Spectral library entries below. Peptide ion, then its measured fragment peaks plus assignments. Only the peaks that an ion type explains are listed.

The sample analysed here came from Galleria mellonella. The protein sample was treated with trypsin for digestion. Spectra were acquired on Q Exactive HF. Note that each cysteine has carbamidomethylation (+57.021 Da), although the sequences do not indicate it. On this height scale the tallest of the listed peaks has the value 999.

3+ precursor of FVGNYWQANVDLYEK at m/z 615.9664
(201.124 265) [internal DL-CO]
(219.150 999) [a2]
(229.118 145) [internal DL]
(247.144 462) [b2]
(258.146 251) [y2-H2O]
(276.156 243) [y2]
(293.115 154) [internal YE]
(329.148 233) [internal NVD]
(335.136 233) [internal GNY]
(350.152 149) [internal YW]
(392.182 171) [internal DLY]
(418.209 147) [b4]
(439.219 558) [y3]
(552.305 349) [y4]
(581.273 476) [b5]
(667.332 567) [y5]
(766.403 271) [y6]
(880.441 358) [y7]
(951.474 523) [y8]
(1062.513 190) [y9-NH3]
ID confidence: 99%

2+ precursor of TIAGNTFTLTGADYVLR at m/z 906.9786
(215.139 338) [b2]
(216.097 70) [internal NT]
(243.109 71) [internal AGN]
(255.109 81) [internal GNT-H2O]
(273.121 95) [internal GNT]
(288.203 77) [y2]
(344.157 127) [internal AGNT]
(540.279 79) [b6-H2O]
(541.263 72) [b6-NH3]
(550.337 430) [y4]
(793.421 624) [y7]
(894.471 999) [y8]
(1007.552 592) [y9]
(1108.601 957) [y10]
(1255.671 619) [y11]
(1356.722 445) [y12]
(1470.753 122) [y13]
(1471.745 128) [y13 isotope]
(1527.779 281) [y14]
(1581.777 68) [y15-NH3]
(1582.769 100) [y15-NH3 isotope]
(1598.807 257) [y15]
(1599.819 320) [y15 isotope]
ID confidence: 99%